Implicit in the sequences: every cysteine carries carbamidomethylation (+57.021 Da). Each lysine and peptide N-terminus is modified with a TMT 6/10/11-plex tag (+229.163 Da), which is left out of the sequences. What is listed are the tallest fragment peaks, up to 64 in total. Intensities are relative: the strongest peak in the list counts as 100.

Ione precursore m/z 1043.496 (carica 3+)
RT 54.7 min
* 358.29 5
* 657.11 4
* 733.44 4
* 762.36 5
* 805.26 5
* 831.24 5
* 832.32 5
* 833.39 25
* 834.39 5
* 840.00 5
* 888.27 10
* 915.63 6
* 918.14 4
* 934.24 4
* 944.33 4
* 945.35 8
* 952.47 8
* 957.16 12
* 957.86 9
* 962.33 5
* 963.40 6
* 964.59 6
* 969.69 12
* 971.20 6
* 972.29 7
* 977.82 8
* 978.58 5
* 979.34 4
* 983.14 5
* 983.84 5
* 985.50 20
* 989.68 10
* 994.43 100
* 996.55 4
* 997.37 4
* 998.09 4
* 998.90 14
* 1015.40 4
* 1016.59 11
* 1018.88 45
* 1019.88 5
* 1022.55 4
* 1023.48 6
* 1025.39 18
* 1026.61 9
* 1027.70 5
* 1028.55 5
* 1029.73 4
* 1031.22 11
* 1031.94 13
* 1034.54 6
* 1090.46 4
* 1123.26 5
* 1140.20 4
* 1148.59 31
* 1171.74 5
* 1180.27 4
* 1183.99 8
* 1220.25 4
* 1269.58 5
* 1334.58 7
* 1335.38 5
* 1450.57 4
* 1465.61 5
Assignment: QPPPLAPQS[Phospho]PQGGVMGGSNSNQQQQMR
How sure: 0.90
PTMs: phosphorylation on S9
Calculated mass: 3127.4532 Da
Explained intensity: 22%
Bonds covered: 8 of 26
Source protein: Transcriptional coactivator YAP1 (YAP1, P46937)
Protein's organism: Homo sapiens
Precursor neutral mass: 3127.466 Da
Peaks accounted for: 358.29 (b(1)) | 733.44 (y(13)++) | 762.36 (b(5)) | 833.39 (b(6)) | 834.39 (b(6) iso1) | 840.00 (y(16)++) | 952.47 (y(18)++) | 989.68 (b(18)-H2O++) | 998.90 (b(18)++) | 1148.59 (y(21)++) | 1183.99 (y(22)++) | 1334.58 (y(12)) | 1335.38 (y(12) iso1) | 1465.61 (y(13))

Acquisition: Sampled organism(s): Homo sapiens. Conditions of this sample: strain: HEK293T; material: cells; extract: phosphopeptide enrichment (Fe-NTA); fraction: 5. Digestion enzyme: trypsin. Tandem mass spectra were obtained on Orbitrap Fusion Lumos by means of CID fragmentation. Fragments were measured at unit resolution, so match them within 0.5 m/z.